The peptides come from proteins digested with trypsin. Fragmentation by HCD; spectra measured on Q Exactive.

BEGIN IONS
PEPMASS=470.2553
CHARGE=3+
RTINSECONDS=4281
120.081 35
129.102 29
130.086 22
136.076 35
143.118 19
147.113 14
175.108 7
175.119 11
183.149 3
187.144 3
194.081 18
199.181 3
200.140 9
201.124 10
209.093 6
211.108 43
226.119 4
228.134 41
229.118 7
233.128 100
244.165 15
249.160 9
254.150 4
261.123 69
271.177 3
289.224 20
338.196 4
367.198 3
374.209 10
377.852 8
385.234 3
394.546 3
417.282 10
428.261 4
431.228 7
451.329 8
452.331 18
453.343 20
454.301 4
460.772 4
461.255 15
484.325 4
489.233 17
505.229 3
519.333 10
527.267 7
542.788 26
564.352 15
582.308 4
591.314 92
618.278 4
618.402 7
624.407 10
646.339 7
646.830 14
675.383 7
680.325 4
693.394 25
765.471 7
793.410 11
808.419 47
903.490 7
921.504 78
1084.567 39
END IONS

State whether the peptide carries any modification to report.
Yes, namely methylation on K10.

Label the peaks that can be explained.
ion	m/z
internal-PY-CO	233.128
y9^2	591.314
y7	921.504
internal-PY	261.123
y6	808.419
b2-NH3	211.108
b2	228.134
y8	1084.567
Imm-Y	136.076
Imm-F	120.081
y1-H2O	129.102
y8^2	542.788
y5	693.394
y1-NH3	130.086
y2	289.224
internal-PYLD	489.233
y7^2	461.255
y4	564.352
y1	147.113
y10-NH3^2	646.830
y3	417.282
internal-PYL	374.209
internal-LD-CO	201.124
a2	200.140
internal-LD	229.118
y5-H2O	675.383
y10-H2O^2	646.339
y7-H2O	903.490
internal-PYLDE	618.278
y5-H2O^2	338.196
internal-QP	226.119
y9-H2O^2	582.308
y9^3	394.546
internal-QK[Methyl]	271.177
internal-LDEF	505.229

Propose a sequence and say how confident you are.
VQPYLDEFQK[Methyl]K
Confidence in the match: probable